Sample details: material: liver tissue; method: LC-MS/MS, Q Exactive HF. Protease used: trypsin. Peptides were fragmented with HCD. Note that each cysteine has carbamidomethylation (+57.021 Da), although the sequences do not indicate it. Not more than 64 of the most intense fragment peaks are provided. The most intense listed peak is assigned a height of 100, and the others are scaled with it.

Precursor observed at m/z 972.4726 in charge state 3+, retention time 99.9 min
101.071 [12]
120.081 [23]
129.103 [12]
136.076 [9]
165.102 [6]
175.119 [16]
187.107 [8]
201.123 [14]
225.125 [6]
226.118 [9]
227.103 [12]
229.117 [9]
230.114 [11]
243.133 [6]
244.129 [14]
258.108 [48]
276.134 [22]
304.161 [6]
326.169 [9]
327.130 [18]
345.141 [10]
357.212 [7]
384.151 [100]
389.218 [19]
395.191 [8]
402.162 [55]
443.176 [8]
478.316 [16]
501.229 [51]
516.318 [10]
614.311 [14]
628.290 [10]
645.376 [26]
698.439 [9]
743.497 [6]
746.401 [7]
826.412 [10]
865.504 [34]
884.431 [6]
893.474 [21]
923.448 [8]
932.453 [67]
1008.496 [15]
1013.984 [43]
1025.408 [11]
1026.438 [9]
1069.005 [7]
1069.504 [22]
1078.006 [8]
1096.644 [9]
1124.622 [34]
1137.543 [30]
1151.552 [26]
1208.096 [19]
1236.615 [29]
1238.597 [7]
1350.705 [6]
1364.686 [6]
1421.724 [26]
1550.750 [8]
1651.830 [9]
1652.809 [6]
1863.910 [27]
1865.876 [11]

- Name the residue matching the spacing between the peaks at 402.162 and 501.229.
  The distance between the peaks is 99.067, which fits the residue mass of valine (V), 99.068.

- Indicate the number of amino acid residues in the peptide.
  Its length is 25 residues.

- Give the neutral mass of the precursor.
  Take the m/z, subtract 1.00728, multiply what remains by 3, and you get 2914.396 Da.

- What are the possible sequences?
  [+43.0058]-DVSGVLFQYPDTEGKVEDFTELVER
Conf.: very high, 99%

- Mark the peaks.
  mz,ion
101.071,immonium Q
120.081,immonium F
136.076,immonium Y
175.119,y1
187.107,int(VS)
201.123,int(VE-CO)
225.125,int(EL-H2O)
226.118,int(VSG-H2O)
229.117,int(VE)
230.114,a2
243.133,int(EL)
244.129,int(VSG)
258.108,b2
276.134,int(FQ)
304.161,y2
327.130,b3-H2O
345.141,b3
357.212,int(KVE)
384.151,b4-H2O
389.218,int(LFQ)
402.162,b4
443.176,int(PDTE)
501.229,b5
516.318,y4
614.311,b6
628.290,int(PDTEGK)
746.401,y6
826.412,y14++
893.474,y7
923.448,y16-H2O++
932.453,y16++
1008.496,y8
1013.984,y17++
1069.005,y18-H2O++
1069.504,y18-NH3++
1078.006,y18++
1137.543,y9
1151.552,y19++
1208.096,y20++
1236.615,y10
1364.686,y11
1421.724,y12
1550.750,y13
1651.830,y14
1863.910,y16

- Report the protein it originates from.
  Glycine dehydrogenase (decarboxylating), mitochondrial (GLDC, P23378), residues 258 to 282.

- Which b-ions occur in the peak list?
  b2, b3, b4, b5 and b6.

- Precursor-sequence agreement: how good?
  Calculated m/z 972.4697 implies an error of +3.0 ppm.

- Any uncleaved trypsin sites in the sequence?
  1 found, after K15.